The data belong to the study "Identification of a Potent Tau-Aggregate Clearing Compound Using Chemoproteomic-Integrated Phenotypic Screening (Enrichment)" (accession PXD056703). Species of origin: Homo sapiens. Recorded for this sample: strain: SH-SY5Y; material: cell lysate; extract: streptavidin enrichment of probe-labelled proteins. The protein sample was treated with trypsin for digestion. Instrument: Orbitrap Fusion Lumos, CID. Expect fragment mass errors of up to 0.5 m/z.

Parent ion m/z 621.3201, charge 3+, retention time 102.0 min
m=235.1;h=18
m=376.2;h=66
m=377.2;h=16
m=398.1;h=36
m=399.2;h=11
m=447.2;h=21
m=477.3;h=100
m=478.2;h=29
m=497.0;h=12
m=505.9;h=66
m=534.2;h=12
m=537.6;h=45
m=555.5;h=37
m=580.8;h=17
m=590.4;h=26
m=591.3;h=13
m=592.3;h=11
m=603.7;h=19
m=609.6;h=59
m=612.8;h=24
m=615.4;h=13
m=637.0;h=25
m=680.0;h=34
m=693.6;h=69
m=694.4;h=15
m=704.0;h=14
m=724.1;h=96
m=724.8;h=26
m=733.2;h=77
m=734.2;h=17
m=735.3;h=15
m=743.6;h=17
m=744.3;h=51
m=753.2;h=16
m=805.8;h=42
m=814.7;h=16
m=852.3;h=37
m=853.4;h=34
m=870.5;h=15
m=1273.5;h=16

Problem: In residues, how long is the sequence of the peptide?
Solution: Residue count: 14.

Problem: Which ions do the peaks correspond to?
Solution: [(235.1, "b2"), (376.2, "y1"), (377.2, "y1 13C"), (398.1, "b3"), (399.2, "b3 13C"), (477.3, "y2"), (478.2, "y2 13C"), (497.0, "y7-H2O(2+)"), (505.9, "y7(2+)"), (555.5, "y8(2+)"), (590.4, "y3"), (591.3, "y3 13C"), (615.4, "precursor-H2O(3+)"), (637.0, "b11(2+)"), (693.6, "b12(2+)"), (733.2, "y11(2+)"), (743.6, "b13(2+)"), (753.2, "b6"), (814.7, "y12(2+)"), (852.3, "b7")]

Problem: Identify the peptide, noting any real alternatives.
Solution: SFYPEEVSSM[Oxidation]VLTK[TMT6plex]
Confidence in the match: 0.99

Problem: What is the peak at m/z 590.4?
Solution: Ion y3 is the peak at m/z 590.4: the last 3 residues (LTK), charge 1+.

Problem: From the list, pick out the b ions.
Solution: b2, b3, b6, b7, b11, b12 and b13.

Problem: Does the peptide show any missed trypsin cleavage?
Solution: No missed cleavages.

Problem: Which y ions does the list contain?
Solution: y1, y2, y3, y7, y8, y11 and y12.